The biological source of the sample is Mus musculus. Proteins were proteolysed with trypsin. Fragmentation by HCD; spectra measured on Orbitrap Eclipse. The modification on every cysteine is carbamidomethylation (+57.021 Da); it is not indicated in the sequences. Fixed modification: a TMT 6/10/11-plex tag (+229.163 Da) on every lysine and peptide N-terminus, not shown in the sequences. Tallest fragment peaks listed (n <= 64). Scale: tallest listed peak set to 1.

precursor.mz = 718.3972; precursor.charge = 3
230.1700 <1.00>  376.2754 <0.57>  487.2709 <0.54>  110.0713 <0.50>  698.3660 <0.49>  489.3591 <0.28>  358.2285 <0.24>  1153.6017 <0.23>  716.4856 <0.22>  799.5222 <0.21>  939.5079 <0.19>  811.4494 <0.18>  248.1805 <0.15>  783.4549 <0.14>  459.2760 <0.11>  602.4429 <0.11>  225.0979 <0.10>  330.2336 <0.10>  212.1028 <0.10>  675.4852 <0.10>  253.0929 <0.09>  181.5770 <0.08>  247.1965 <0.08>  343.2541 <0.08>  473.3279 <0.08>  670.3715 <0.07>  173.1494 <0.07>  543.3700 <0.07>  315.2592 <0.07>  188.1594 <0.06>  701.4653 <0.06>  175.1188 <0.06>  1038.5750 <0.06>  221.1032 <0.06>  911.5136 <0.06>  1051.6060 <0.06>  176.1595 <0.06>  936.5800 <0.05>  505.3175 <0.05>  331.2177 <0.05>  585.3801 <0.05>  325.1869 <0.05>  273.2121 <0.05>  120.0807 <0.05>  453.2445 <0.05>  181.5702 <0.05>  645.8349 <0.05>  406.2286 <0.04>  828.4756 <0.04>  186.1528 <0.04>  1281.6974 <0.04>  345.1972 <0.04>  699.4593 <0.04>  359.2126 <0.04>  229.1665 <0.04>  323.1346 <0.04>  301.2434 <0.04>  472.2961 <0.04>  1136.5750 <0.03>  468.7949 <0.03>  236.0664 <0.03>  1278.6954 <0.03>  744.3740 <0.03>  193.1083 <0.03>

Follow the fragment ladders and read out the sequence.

The precursor has m/z 718.3972 and charge 3+, which gives a neutral mass of 2152.170 Da.

y-ion series, C-terminus onward, starting at 19.018 (water plus a proton):
y1 376.2754: +357.2576 = K(+229.16)
y2 489.3591: +113.0837 = L/I
y3 602.4429: +113.0838 = L/I
y4 716.4856: +114.0427 = N
MH+ - last y ion: 1436.69 = an unassigned stretch

b fragments, read from the N-terminus, starting with one proton (1.007):
b1 358.2285: +357.2212 = Q with the terminal +229.16
b2 487.2709: +129.0424 = E
b4 698.3660: +211.0951 = tentatively N + P, order unknown
b5 811.4494: +113.0834 = L/I
b6 939.5079: +128.0585 = Q
b7 1038.5750: +99.0671 = V
b8 1153.6017: +115.0267 = D

Between the cleavages of b 1153.6017 and y 716.4856, by the precursor mass: 284.10 = tentatively H + M(+15.99), order unknown

Together the steps give QE<211.0951>LQVD<284.10>NLLK, with each open stretch written as its mass. Each L may be isoleucine.

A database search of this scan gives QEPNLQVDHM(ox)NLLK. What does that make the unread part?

211.0951 = PN (calculated 211.096)
284.10 = HM(ox) (calculated 284.094)
Total: 2152.172 Da calculated, 2152.170 Da from the precursor.

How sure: 99%
Ion assignments: 110.0713 is immonium H | 212.1028 is PN internal | 225.0979 is DH-CO internal | 230.1700 is whole tag | 253.0929 is DH internal | 325.1869 is PNL internal | 330.2336 is a1 | 358.2285 is b1 | 376.2754 is y1 | 453.2445 is PNLQ internal | 459.2760 is a2 | 487.2709 is b2 | 489.3591 is y2 | 602.4429 is y3 | 645.8349 is b9^2 | 670.3715 is a4 | 698.3660 is b4 | 699.4593 is y4-NH3 | 716.4856 is y4 | 783.4549 is a5 | 799.5222 is y5-CH4SO | 811.4494 is b5 | 911.5136 is a6 | 936.5800 is y6-CH4SO | 939.5079 is b6 | 1038.5750 is b7 | 1051.6060 is y7-CH4SO | 1136.5750 is b8-NH3 | 1153.6017 is b8